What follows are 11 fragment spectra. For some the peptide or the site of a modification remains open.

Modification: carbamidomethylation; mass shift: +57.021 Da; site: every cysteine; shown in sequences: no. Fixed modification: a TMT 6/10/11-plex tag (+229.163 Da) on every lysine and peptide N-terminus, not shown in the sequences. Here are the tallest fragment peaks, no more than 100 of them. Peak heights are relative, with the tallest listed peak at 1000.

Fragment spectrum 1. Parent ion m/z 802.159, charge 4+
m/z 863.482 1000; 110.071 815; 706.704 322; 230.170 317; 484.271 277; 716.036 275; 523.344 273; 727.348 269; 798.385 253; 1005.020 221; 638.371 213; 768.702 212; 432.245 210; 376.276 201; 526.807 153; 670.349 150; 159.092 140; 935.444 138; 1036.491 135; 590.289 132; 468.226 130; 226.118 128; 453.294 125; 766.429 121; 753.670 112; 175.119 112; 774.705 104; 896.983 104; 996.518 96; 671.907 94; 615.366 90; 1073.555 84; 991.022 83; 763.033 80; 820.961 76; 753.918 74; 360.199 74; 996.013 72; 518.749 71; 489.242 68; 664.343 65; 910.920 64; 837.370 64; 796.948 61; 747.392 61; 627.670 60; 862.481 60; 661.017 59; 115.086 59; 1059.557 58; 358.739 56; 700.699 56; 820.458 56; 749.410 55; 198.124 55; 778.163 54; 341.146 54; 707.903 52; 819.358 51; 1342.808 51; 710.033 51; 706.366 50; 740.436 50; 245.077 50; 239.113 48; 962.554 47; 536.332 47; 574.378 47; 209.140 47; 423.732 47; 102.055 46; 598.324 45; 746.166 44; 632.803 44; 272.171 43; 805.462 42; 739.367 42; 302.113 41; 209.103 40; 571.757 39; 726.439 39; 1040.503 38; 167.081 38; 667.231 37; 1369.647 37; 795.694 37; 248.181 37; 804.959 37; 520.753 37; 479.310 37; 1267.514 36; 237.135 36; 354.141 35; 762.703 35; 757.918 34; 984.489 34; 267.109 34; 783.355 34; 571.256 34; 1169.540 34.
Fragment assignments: y1 +K (376.276) | y2 +F (523.344) | y3 +D (638.371) | y4 +Q (766.429) | y5 +P (863.482) | y5++ (432.245) | y6 +V (962.554) | b2++ +KE (358.739) | b4++ +IQ (479.310) | b5++ +N (536.332) | b7++ +GT (615.366) | b8 +L (1342.808) | b8++ (671.907) | b9++ +H (740.436) | b10++ +E (804.959) | y4-NH3 (749.410) | y5-NH3++ (423.732) | b12-H3PO4++ (896.983) | b14-H3PO4++ (1005.020) | b15-H3PO4++ (1073.555) | internal PQD (341.146) | internal SEH (354.141) | imm. E (102.055) | imm. H (110.071) | whole tag (230.170) | b10++ 13C (805.462)
Top hit: KEIQNGTLHES[+79.9663]DSEHVPQDFK (strong, 90%); or KEIQNGTLHESDS[+79.9663]EHVPQDFK (very weak, 10%)
The peaks do not settle the modification site.
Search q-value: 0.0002; Species: Rattus norvegicus

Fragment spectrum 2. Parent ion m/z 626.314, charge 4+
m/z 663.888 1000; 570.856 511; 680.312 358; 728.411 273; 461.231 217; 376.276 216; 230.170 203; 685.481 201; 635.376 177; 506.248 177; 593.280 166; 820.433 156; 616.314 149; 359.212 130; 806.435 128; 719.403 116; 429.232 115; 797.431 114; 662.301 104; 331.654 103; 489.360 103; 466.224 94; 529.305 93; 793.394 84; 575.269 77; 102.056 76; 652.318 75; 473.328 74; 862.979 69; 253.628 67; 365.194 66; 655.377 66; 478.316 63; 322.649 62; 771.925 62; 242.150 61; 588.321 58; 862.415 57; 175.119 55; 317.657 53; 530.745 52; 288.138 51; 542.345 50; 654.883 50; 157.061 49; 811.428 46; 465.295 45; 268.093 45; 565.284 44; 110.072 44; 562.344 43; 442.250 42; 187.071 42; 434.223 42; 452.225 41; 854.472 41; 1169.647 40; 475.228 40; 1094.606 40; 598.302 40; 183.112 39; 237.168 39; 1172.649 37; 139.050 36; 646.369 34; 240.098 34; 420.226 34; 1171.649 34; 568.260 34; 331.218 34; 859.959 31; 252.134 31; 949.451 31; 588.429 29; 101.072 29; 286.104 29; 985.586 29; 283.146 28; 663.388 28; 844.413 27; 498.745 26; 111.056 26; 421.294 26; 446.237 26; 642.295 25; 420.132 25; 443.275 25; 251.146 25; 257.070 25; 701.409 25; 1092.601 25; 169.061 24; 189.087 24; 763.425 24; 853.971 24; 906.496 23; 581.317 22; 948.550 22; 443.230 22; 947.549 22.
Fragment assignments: y1 +K (376.276) | y2 +L (489.360) | y3 +V (588.429) | y4 +P (685.481) | y5++ +R (421.294) | y6++ +N (478.316) | y7++ +Q (542.345) | y8++ +G (570.856) | y9++ +E (635.376) | y10++ +G (663.888) | y11++ +E (728.411) | y12++ +S (771.925) | b1 +E (359.212) | b2 +M[+15.9949] (506.248) | b3 +S (593.280) | b4 +S (680.312) | b5 +L (793.394) | y8-NH3++ (562.344) | y10-H2O++ (654.883) | y10-NH3++ (655.377) | y11-H2O++ (719.403) | y13-H3PO4++ (806.435) | y14-H3PO4++ (862.979) | y15-H3PO4++ (906.496) | b2-CH4SO (442.250) | b3-H2O (575.269) | b4-CH4SO (616.314) | b4-H2O (662.301) | b6-H3PO4 (862.415) | b7-H3PO4 (949.451) | a1 (331.218) | a3 (565.284) | a4 (652.318) | internal EG-H2O (169.061) | internal EG (187.071) | imm. Q (101.072) | imm. E (102.056) | whole tag (230.170)
Top hit: EM[+15.9949]SSLS[+79.9663]SEGEGQNRPVLK (strong, 90%); or EM[+15.9949]SSLSS[+79.9663]EGEGQNRPVLK (very weak, 5%)
The peaks do not settle the modification site.
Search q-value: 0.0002; Species: Rattus norvegicus

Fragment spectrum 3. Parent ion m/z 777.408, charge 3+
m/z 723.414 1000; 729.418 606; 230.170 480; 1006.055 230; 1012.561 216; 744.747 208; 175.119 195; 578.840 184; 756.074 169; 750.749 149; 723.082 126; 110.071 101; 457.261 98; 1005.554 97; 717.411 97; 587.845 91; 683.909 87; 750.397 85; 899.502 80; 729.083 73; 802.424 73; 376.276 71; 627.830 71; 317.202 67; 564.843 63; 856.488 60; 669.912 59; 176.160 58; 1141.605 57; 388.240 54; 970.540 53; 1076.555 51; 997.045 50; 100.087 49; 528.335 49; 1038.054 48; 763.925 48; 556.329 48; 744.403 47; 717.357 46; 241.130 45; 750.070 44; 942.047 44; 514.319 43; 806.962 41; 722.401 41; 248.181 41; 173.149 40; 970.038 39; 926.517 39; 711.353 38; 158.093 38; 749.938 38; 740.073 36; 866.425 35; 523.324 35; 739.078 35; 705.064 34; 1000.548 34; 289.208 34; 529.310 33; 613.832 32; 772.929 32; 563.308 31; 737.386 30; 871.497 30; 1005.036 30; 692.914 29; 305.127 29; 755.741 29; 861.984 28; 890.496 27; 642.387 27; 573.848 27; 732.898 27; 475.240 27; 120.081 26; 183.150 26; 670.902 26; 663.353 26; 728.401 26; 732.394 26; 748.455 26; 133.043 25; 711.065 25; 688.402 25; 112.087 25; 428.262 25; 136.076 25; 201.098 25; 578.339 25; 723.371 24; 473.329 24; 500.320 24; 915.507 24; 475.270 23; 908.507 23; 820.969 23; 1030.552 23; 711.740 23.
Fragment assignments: y1 +R (175.119) | y7 (866.425) | y9 +PI (1076.555) | b1 +S (317.202) | b2 +A (388.240) | b6++ (563.308) | b7++ +E (627.830) | b9++ +PI (732.898) | b14++ (1005.036) | y1-NH3 (158.093) | y2-NH3 (305.127) | y4-CH4SO (428.262) | y5-CH4SO (529.310) | y7-CH4SO (802.424) | y8-CH4SO (915.507) | y9-CH4SO (1012.561) | y10-CH4SO (1141.605) | y11-H2O++ (772.929) | b3-H3PO4 (457.261) | b4-H3PO4 (556.329) | b6-H3PO4++ (514.319) | b7-H3PO4++ (578.840) | b9-H3PO4++ (683.909) | b10-H3PO4++ (763.925) | b13-H3PO4++ (899.502) | a1 (289.208) | p-H3PO4+++ (744.747) | p-CH4SO+++ (756.074) | imm. R-NH3 (112.087) | imm. C(cam) (133.043) | whole tag (230.170)
Top hit: SAS[+79.9663]VNKEPICLTGIM[+15.9949]R (very strong, 99%)

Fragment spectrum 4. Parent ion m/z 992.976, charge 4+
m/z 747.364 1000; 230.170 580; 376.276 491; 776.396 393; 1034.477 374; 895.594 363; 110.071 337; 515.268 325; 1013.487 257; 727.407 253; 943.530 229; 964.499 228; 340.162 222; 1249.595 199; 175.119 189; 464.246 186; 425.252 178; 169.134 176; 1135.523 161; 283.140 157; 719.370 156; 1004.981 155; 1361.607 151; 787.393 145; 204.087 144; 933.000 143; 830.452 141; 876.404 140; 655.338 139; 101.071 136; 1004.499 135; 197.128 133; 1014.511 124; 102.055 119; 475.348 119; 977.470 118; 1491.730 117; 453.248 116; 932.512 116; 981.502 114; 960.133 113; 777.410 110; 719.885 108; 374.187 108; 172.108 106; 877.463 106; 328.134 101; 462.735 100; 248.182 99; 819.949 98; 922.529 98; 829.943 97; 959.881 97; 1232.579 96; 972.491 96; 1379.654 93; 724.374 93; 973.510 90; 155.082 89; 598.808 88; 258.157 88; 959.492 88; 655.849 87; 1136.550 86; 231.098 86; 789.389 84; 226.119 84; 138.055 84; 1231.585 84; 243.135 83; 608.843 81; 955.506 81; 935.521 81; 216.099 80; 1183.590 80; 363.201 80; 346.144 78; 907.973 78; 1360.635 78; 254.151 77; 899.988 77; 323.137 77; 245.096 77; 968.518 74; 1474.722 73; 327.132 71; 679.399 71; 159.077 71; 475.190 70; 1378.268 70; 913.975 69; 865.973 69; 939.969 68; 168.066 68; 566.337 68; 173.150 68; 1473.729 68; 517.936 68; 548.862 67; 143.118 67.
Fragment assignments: y1 +R (175.119) | y3 +ST (363.201) | y4 +T (464.246) | y7 +PGE (747.364) | y7++ (374.187) | y8 +E (876.404) | y10 +GT (1034.477) | y11 +T (1135.523) | b6++ (598.808) | b7++ +L (655.338) | b8++ +Q (719.370) | b9++ +N (776.396) | b13++ (1013.487) | y2-H2O (258.157) | b3-H3PO4 (515.268) | b9-H3PO4++ (727.407) | b12-H3PO4++ (899.988) | b12-H2O++ (939.969) | b13-H3PO4++ (964.499) | b13-NH3++ (1004.981) | internal PGQ (283.140) | internal PM[+15.9949]T-H2O (328.134) | internal QNP (340.162) | internal PM[+15.9949]T (346.144) | internal LQNP (453.248) | internal PM[+15.9949]TE (475.190) | imm. Q (101.071) | imm. E (102.055) | whole tag (230.170)
Top hit: SES[+79.9663]PKELQNPM[+15.9949]TEPGQGILENTGTEPGETSTR (moderate, 75%); or S[+79.9663]ESPKELQNPM[+15.9949]TEPGQGILENTGTEPGETSTR (very weak, 15%)
The peaks do not settle the modification site.
Species: Rattus norvegicus

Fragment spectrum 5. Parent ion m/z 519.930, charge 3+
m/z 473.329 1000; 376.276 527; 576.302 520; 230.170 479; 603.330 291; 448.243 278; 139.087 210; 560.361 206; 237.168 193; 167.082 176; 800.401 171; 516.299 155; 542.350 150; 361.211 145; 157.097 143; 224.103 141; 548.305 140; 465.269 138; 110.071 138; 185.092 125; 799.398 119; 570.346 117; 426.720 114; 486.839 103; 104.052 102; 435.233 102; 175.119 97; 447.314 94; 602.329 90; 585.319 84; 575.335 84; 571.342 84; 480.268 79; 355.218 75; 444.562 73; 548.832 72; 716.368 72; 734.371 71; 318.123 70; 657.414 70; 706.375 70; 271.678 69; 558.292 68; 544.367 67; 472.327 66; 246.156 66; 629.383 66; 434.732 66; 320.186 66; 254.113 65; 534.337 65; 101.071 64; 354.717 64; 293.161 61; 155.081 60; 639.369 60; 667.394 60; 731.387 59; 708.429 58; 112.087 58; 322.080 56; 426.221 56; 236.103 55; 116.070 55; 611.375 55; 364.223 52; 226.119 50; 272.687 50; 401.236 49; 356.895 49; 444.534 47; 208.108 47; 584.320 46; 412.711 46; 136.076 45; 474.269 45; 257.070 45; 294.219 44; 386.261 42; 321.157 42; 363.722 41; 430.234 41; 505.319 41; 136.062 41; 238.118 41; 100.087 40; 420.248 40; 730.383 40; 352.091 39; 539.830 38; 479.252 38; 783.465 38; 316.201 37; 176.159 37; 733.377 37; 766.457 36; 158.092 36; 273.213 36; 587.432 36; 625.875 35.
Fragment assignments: y1 +K (376.276) | y2 +P (473.329) | y2++ (237.168) | y3 +S (560.361) | y5++ +PS[+79.9663] (412.711) | b4 (516.299) | b5 +S (603.330) | b6 +M (734.371) | y3-H2O (542.350) | y3-H2O++ (271.678) | y4-H3PO4 (629.383) | y5-H3PO4++ (363.722) | b5-H2O (585.319) | a5 (575.335) | a6 (706.375) | internal PS[+79.9663]S (352.091) | imm. M (104.052) | whole tag (230.170)
Top hit: SGAASMPS[+79.9663]SPK (weak, 50%); or SGAASMPSS[+79.9663]PK (weak, 50%)
The peaks do not settle the modification site.

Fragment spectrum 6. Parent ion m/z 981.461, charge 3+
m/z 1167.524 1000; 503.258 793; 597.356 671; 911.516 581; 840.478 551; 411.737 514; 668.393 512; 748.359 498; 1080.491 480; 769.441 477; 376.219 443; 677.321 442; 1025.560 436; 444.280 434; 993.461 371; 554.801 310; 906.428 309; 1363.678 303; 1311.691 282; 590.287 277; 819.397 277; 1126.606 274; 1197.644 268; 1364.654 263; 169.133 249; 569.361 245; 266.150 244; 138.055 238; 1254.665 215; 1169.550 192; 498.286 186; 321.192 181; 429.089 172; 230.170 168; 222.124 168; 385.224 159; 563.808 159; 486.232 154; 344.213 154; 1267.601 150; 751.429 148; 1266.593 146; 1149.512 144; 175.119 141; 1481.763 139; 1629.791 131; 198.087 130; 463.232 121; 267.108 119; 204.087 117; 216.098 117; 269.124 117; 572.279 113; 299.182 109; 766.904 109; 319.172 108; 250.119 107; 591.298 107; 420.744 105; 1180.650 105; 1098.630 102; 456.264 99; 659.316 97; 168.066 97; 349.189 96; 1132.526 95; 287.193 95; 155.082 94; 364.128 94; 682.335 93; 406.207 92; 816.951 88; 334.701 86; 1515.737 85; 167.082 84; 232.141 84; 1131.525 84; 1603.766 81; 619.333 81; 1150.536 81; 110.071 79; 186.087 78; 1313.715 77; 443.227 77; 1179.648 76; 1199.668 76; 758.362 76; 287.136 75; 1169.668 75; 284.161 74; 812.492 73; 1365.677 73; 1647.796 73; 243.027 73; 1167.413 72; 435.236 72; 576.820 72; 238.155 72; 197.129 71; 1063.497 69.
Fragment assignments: y1 +R (175.119) | y2 +G (232.141) | y3 +S (319.172) | y4 +S (406.207) | y5 +P (503.258) | y6 +S (590.287) | y7 +S (677.321) | y8 +A (748.359) | y9 +A (819.397) | y10 +S (906.428) | y11 +S (993.461) | y12 +S (1080.491) | y13 +S (1167.524) | y14 +V (1266.593) | b1 +G (287.193) | b2 +G (344.213) | b4 +PG (498.286) | b5 +V (597.356) | b6 +A (668.393) | b7 +T (769.441) | b8 +A (840.478) | b9 +A (911.516) | b10 +N (1025.560) | b11 +T (1126.606) | b12 +A (1197.644) | b13 +G (1254.665) | b14 +G (1311.691) | y5-NH3 (486.232) | y6-H2O (572.279) | y6-NH3++ (287.136) | y7-H2O (659.316) | y13-H2O (1149.512) | b7-H2O (751.429) | b16-H3PO4 (1481.763) | a5 (569.361) | internal GP (155.082) | internal PV-CO (169.133) | internal AN (186.087) | internal PV (197.129) | internal NT-H2O (198.087) | internal NT (216.098) | internal PVS-H2O (266.150) | internal PVS (284.161) | internal S[+79.9663]PV (364.128) | whole tag (230.170) | y14 13C (1267.601)
Top hit: GGPGVATAANTAGGTS[+79.9663]PVSSSSAASSPSSGR (strong, 90%); or GGPGVATAANTAGGT[+79.9663]SPVSSSSAASSPSSGR (very weak, 10%)
The peaks do not settle the modification site.
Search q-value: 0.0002; Species: Rattus norvegicus

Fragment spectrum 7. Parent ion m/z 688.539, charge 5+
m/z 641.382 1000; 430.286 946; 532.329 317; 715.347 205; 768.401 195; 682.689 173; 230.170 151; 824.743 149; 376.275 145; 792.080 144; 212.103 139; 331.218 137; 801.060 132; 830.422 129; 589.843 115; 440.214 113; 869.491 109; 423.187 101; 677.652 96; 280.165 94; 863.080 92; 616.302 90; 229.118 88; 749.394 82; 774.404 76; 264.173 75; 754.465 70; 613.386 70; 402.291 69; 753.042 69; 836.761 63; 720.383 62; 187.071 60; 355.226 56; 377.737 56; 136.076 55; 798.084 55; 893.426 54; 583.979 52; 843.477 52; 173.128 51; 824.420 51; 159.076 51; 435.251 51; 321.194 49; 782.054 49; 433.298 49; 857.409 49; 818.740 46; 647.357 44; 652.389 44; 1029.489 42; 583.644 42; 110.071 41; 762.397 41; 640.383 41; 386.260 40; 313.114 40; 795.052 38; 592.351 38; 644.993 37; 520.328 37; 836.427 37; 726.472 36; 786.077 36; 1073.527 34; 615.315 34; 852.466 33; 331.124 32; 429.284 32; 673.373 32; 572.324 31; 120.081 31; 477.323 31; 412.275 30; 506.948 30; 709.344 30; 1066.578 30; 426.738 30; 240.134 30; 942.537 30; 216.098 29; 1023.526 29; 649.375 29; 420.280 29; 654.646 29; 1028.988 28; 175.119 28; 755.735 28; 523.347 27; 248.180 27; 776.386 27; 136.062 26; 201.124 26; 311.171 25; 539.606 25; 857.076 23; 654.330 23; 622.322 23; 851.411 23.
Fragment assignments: y1 +K (376.275) | y2 +G (433.298) | y3 +S (520.328) | y4 +E (649.375) | y6++ +GK (532.329) | y6+++ (355.226) | y7++ +D (589.843) | y8++ +D (647.357) | b1 +T (331.218) | b2 +V (430.286) | b4 +PN (641.382) | b5 +I (754.465) | b6 +D (869.491) | b2-H2O (412.275) | b6-NH3 (852.466) | b9-H3PO4 (1066.578) | a2 (402.291) | a4 (613.386) | a5 (726.472) | internal DA-CO (159.076) | internal DA (187.071) | internal ID-CO (201.124) | internal PN (212.103) | internal ID (229.118) | internal VPN (311.171) | internal PNID (440.214) | whole tag (230.170)
Top hit: TVPNIDAGS[+79.9663]IIS[+79.9663]DTERSDDGKESGK (weak, 40%); or TVPNIDAGS[+79.9663]IISDTERS[+79.9663]DDGKESGK (very weak, 25%); or TVPNIDAGSIIS[+79.9663]DTERS[+79.9663]DDGKESGK (very weak, 10%); or TVPNIDAGS[+79.9663]IISDT[+79.9663]ERSDDGKESGK (very weak, 10%); or anything else (very weak, 15%)
The peaks do not settle the modification site.
Species: Rattus norvegicus

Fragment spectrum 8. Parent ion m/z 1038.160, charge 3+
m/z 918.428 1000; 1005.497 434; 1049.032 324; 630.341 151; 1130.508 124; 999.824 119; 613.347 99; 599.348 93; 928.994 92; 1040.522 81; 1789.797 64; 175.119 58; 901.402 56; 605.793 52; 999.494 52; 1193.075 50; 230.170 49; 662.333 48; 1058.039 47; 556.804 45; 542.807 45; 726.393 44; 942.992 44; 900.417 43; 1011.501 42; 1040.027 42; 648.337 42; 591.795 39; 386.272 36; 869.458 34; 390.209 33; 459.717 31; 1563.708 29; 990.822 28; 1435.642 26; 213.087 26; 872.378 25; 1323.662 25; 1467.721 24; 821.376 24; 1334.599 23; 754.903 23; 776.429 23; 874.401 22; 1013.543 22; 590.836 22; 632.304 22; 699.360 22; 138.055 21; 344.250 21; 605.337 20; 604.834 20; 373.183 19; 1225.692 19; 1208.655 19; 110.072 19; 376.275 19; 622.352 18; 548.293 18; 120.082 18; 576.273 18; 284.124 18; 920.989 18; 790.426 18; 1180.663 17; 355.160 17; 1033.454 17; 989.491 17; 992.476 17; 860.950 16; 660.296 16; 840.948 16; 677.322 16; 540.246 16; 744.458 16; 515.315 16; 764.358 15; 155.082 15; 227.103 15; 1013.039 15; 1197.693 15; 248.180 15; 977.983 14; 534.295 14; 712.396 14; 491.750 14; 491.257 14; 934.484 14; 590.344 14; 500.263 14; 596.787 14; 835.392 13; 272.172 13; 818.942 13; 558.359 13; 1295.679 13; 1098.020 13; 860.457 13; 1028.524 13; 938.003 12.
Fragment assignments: y1 +R (175.119) | y3 +NT (390.209) | y5 +GE (576.273) | y6 +T (677.322) | y7 +S (764.358) | y8 +G (821.376) | y9 +P (918.428) | y9++ (459.717) | y10 +D (1033.454) | y11 +P (1130.508) | y13 +GF (1334.599) | y14 +T (1435.642) | y16 +GA (1563.708) | y18 +PE (1789.797) | b1 +R (386.272) | b2 +E (515.315) | b3 +D (630.341) | b8++ (605.793) | b9 +I (1323.662) | b9++ (662.333) | b18++ (1098.020) | y3-NH3 (373.183) | y6-NH3 (660.296) | y9-H2O (900.417) | y9-NH3 (901.402) | y24-H3PO4++ (1193.075) | b4-H3PO4 (699.360) | b7-H3PO4++ (500.263) | b7-H2O++ (540.246) | b8-H3PO4++ (556.804) | b8-H2O++ (596.787) | b9-H3PO4 (1225.692) | b9-H3PO4++ (613.347) | b11-H3PO4++ (726.393) | b12-H3PO4++ (754.903) | b13-H3PO4++ (790.426) | b14-H3PO4++ (840.948) | b15-H3PO4++ (869.458) | b16-H3PO4++ (942.992) | b18-H3PO4++ (1049.032) | p-H3PO4+++ (1005.497) | internal PG (155.082) | internal PD (213.087) | internal PE (227.103) | internal PEG (284.124) | internal PEGA (355.160) | imm. F (120.082) | whole tag (230.170)
Top hit: REDS[+79.9663]RGSLIPEGATGFPDPGSTGENTR (weak, 60%); or REDSRGS[+79.9663]LIPEGATGFPDPGSTGENTR (weak, 40%)
The peaks do not settle the modification site.
Species: Rattus norvegicus

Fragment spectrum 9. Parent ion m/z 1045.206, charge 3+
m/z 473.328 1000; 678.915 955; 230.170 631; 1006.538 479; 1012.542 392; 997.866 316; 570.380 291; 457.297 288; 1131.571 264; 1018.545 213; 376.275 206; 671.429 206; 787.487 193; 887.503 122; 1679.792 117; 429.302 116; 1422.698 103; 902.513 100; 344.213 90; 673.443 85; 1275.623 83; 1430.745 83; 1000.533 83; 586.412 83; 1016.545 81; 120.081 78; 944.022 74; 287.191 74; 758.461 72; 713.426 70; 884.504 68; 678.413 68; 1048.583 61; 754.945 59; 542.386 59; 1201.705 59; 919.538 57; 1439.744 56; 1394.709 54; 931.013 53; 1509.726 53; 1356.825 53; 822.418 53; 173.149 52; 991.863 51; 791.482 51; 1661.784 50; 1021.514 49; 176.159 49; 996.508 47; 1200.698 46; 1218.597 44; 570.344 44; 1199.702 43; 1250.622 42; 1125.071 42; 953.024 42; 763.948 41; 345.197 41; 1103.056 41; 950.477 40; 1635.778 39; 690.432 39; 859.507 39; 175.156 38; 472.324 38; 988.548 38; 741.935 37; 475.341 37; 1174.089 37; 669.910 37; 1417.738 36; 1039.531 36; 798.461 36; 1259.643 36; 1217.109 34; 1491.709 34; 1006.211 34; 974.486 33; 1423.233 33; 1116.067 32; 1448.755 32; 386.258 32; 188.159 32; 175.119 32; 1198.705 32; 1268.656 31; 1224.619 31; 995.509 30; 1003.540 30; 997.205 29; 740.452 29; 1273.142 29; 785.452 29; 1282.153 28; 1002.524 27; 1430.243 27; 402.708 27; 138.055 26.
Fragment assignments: y1 +K (376.275) | y2 +P (473.328) | y3 +L (586.412) | y4 +S (673.443) | y5 +N (787.487) | y6 +D (902.513) | y8 +PK (1356.825) | y8++ (678.915) | b1 +G (287.191) | b2 +G (344.213) | b3 +L (457.297) | b4 +L (570.380) | b5 +T (671.429) | b6 +S (758.461) | b7 +E (887.503) | b8 +E (1016.545) | b9 +D (1131.571) | b10 +S (1218.597) | b11 +G (1275.623) | b12 +F (1422.698) | b13 +S (1509.726) | y6-H2O (884.504) | y8-H2O++ (669.910) | y9-H3PO4++ (713.426) | y10-H3PO4++ (763.948) | y14-H3PO4++ (953.024) | b6-H2O (740.452) | b13-H2O (1491.709) | b15-H3PO4 (1679.792) | b18-H3PO4++ (1125.071) | b21-H3PO4++ (1282.153) | a3 (429.302) | a4 (542.386) | a7 (859.507) | a8 (988.548) | p-H3PO4+++ (1012.542) | p-NH3+++ (1039.531) | internal PKD (570.344) | imm. F (120.081) | whole tag (230.170)
Top hit: GGLLTSEEDSGFSTS[+79.9663]PKDNSLPK (very strong, 99%)
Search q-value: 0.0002

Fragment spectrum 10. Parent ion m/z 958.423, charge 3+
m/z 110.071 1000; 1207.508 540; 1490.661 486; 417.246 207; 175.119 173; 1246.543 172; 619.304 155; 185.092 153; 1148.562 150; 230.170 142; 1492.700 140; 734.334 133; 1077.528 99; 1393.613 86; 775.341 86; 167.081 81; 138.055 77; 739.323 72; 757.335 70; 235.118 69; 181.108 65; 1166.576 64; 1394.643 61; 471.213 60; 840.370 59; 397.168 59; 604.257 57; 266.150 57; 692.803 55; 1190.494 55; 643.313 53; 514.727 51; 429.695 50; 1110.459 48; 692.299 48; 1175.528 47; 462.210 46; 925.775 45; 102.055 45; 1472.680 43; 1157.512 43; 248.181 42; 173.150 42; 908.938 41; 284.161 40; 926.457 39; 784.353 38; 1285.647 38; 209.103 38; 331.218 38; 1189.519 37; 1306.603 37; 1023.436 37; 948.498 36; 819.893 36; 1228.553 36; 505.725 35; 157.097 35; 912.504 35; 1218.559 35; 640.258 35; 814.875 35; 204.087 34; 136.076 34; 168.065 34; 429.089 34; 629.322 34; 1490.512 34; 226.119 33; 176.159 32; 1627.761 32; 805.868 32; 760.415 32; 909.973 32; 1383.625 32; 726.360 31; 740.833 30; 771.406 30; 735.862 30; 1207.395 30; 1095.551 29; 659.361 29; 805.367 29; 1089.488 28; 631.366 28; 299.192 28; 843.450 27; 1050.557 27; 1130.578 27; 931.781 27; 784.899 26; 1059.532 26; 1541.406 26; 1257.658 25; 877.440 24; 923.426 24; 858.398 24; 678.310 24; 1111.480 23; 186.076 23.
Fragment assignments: y1 +R (175.119) | y3 +LE (417.246) | y5 +SD (619.304) | y6 +D (734.334) | y9 +SSD (1023.436) | y10 +S (1110.459) | y11 +P (1207.508) | y11++ (604.257) | y13 +SV (1393.613) | y14 +P (1490.661) | b1 +S[+79.9663] (397.168) | b5 (757.335) | b10 (1246.543) | b11++ +H (692.299) | b12++ +P (740.833) | b13++ +S (784.353) | y11-NH3 (1190.494) | y15-H2O++ (805.367) | b4-H2O (640.258) | b5-H3PO4 (659.361) | b5-H2O (739.323) | b6-H3PO4 (760.415) | b6-H2O (840.370) | b8-H3PO4 (948.498) | b9-H3PO4 (1077.528) | b9-H2O (1157.512) | b10-H3PO4 (1148.562) | b11-H3PO4++ (643.313) | b13-H2O++ (775.341) | b14-H3PO4++ (784.899) | p-H3PO4+++ (925.775) | internal PS-CO (157.097) | internal PS-H2O (167.081) | internal AH-CO (181.108) | internal PS (185.092) | internal AH (209.103) | internal HP (235.118) | internal PSV-H2O (266.150) | internal PSV (284.161) | imm. E (102.055) | imm. H (110.071) | whole tag (230.170) | b11++ 13C (692.803) | y15-H2O++ 13C (805.868)
Top hit: S[+79.9663]SSSVTTSEAHPSVPSSSDDSDLER (strong, 90%); or SS[+79.9663]SSVTTSEAHPSVPSSSDDSDLER (very weak, 5%)
The peaks do not settle the modification site.
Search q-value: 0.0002

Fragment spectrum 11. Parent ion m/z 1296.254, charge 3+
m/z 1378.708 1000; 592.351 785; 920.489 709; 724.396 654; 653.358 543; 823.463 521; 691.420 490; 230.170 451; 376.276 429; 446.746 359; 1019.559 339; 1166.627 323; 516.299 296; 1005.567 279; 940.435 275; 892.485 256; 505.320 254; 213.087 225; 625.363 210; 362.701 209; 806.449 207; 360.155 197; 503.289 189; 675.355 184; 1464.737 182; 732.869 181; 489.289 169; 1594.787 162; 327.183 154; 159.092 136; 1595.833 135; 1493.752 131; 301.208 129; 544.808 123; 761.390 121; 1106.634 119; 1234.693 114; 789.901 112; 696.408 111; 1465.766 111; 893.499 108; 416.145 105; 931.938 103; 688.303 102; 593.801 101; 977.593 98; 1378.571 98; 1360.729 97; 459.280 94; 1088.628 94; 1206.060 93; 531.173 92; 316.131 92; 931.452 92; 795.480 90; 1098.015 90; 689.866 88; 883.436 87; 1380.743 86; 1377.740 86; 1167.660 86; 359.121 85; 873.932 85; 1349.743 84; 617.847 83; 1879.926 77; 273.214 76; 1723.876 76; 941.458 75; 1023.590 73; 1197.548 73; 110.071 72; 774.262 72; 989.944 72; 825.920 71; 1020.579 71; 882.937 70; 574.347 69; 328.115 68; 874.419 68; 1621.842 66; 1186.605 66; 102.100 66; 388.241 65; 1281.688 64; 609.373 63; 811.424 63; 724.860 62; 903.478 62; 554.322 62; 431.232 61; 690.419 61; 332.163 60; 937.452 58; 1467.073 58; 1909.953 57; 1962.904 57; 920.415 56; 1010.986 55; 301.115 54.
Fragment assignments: y1 +K (376.276) | y2 +E (505.320) | y3 +S (592.351) | y4 +V (691.420) | y5 +D (806.449) | y6 +N (920.489) | y7 +V (1019.559) | y8 +F (1166.627) | y10 +PD (1378.708) | y12 +TD (1594.787) | b1 +A (301.208) | b2 +S (388.241) | b3 +A (459.280) | b4 +G (516.299) | b5 +H (653.358) | b5++ (327.183) | b6 +A (724.396) | b6++ (362.701) | b7 +V (823.463) | y3-H2O (574.347) | b8-H3PO4 (892.485) | b8-H3PO4++ (446.746) | b9-H3PO4 (1005.567) | b9-H3PO4++ (503.289) | b10-H2O++ (593.801) | b11-H3PO4++ (617.847) | b12-H3PO4++ (675.355) | b13-H3PO4 (1464.737) | b13-H3PO4++ (732.869) | b18-H3PO4++ (940.435) | a1 (273.214) | a5 (625.363) | internal DP (213.087) | internal DGGA (301.115) | internal WE (316.131) | internal DPD (328.115) | internal QDD (359.121) | internal PDF (360.155) | internal QDDG (416.145) | imm. H (110.071) | imm. W (159.092) | whole tag (230.170)
Top hit: ASAGHAVS[+79.9663]ITQDDGGADDWETDPDFVNDVSEK (very strong, 98%)
Species: Rattus norvegicus

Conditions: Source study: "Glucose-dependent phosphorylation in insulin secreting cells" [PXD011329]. Species of origin: Rattus norvegicus. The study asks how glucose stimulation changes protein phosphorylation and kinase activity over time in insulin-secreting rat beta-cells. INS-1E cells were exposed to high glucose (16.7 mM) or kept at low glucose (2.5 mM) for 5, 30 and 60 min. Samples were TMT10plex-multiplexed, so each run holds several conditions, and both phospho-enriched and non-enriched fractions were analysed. RIPA lysis, TCEP reduction, iodoacetamide alkylation, methanol/chloroform precipitation, trypsin/LysC digestion, TMT10plex labelling and pooling, TiO2 phosphopeptide enrichment; nano RP-LC MS/MS on an LTQ Orbitrap Elite with C18 PepMap columns. The protein sample was treated with trypsin for digestion. The experiment used LTQ Orbitrap Elite as its mass spectrometer.